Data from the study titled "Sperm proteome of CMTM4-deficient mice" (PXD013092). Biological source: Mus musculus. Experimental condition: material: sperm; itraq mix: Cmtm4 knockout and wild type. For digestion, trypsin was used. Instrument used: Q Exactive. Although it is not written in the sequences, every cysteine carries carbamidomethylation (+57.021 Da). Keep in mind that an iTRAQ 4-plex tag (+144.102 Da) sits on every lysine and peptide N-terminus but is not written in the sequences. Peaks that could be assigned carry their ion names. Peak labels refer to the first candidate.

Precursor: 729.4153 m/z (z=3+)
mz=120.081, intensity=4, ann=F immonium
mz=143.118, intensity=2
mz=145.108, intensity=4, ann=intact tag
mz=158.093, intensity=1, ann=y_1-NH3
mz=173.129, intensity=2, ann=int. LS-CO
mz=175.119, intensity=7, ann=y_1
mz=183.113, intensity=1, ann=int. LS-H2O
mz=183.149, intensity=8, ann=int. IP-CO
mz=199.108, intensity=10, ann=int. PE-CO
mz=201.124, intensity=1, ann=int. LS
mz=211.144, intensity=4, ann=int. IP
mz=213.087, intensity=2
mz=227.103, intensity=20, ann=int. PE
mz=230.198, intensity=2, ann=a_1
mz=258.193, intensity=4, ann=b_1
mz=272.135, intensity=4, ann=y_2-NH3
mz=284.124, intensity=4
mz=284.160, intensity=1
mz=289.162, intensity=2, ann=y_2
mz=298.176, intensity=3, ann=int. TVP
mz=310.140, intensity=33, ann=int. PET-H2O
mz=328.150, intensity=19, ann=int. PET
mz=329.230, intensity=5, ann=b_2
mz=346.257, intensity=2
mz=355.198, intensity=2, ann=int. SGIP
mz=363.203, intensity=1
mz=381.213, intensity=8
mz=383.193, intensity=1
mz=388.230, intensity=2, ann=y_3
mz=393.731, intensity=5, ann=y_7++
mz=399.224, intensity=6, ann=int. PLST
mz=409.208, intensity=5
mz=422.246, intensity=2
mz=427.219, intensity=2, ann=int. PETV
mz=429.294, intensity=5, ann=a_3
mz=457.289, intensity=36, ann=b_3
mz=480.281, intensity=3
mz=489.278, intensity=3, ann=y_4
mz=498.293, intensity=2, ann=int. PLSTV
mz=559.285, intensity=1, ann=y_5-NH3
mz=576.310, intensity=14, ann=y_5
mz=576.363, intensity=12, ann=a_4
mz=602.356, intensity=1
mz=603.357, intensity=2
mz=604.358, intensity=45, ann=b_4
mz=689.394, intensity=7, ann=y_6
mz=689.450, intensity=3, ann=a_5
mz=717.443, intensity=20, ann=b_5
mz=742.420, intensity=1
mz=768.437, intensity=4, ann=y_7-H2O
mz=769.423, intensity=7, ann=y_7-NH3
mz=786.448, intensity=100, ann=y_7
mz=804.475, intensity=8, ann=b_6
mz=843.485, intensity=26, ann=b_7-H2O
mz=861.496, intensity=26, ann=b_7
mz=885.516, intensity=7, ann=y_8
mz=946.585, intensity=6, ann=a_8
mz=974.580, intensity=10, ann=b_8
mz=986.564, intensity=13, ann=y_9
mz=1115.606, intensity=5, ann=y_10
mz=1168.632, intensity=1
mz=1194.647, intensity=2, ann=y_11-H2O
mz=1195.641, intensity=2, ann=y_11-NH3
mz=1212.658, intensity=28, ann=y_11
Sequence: IAQFLSGIPETVPLSTVNR, probability 99%
Modified residues: only the fixed ones; Elemental formula: C96[13C]3H164N25[15N]O29; Calculated mass: 2185.2229 Da; Explained intensity: 94%; Bonds covered: 18 of 18